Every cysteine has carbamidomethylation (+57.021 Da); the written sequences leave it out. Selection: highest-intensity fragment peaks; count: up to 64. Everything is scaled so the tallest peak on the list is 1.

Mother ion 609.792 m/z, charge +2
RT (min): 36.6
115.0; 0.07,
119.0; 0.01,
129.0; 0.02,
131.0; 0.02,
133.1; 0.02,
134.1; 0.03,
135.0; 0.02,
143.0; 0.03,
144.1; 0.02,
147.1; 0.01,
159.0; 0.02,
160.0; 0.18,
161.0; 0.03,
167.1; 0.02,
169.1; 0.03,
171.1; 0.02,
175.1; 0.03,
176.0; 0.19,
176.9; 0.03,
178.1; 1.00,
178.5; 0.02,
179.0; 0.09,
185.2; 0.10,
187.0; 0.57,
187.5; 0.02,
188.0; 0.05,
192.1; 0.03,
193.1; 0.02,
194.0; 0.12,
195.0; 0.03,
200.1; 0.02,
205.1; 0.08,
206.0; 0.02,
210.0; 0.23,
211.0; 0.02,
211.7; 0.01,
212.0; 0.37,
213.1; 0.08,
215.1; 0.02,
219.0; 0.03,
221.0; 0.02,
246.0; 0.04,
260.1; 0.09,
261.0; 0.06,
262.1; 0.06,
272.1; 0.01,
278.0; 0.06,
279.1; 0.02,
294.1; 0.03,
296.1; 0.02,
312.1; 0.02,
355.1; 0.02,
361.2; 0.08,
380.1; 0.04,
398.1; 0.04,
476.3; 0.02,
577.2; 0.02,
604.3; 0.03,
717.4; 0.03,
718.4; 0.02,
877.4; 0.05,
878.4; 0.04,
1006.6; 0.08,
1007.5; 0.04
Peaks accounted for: 175.1 y1, 361.2 y3, 604.3 y5, 717.4 y6, 877.4 y7, 1006.6 y8, 185.2 a2, 878.4 y7 isotope, 1007.5 y8 isotope
Peptide call: VLECLQDGER, probable
PTMs: only the fixed ones
Theoretical neutral mass: 1217.5710 Da
Intensity explained: 10%
Termini: one end was not made by the enzyme

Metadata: Digested with trypsin. Fragmentation mode: HCD. Fragment m/z values are accurate only to about 0.5.